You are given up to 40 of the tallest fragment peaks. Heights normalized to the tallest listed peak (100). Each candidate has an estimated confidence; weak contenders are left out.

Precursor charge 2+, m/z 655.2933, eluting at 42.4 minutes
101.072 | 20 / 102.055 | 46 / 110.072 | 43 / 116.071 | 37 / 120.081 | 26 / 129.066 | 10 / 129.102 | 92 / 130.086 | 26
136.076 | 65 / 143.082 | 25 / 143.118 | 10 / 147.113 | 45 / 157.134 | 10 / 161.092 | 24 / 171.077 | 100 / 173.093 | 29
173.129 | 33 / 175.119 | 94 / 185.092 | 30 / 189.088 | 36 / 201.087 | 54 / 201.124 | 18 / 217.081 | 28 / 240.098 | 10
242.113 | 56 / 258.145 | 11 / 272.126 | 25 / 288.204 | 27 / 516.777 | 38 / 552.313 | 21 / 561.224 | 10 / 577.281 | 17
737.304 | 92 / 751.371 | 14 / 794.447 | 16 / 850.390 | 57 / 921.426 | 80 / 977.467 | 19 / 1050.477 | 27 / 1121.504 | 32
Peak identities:
102.055 → Imm-E
161.092 → a2
171.077 → b2-18
173.093 → internal TA
175.119 → y1
189.088 → b2
201.087 → internal AE
242.113 → b3-18
272.126 → internal AEA
288.204 → y2
577.281 → y4
737.304 → y5
850.390 → y6
921.426 → y7
1050.477 → y8
1121.504 → y9
First choice: STAEAIC(+57.02)C(+57.02)EIR
Certainty: very likely, 90%
Modifications: carbamidomethylation on C7 and carbamidomethylation on C8 | Error: -6.2 ppm | Matched intensity: 55% | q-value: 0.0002 | Measured neutral mass: 1308.572 Da | Stretches of unproven order: S1-T2, C8-E9

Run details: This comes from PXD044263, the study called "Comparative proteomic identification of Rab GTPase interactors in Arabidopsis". Sample from Arabidopsis thaliana. Liquid-grown seedling roots treated with NAA; DTSSP crosslinking, microsome solubilisation in CHAPS, anti-GFP magnetic bead co-IP; short SDS-PAGE, in-gel trypsin digestion; C18 nanoLC 60 min gradient, Q Exactive HF, top-12 HCD. Sample conditions: strain: Col-0; material: roots; treatment: naphthyl acetic acid; dose: 5 µM; time: 3 days after treatment (17 days growth); medium: 0.3x Murashige and Skoog, 1% sucrose, liquid; extract: anti-GFP co-immunoprecipitation of crosslinked microsomes. Proteins were proteolysed with trypsin.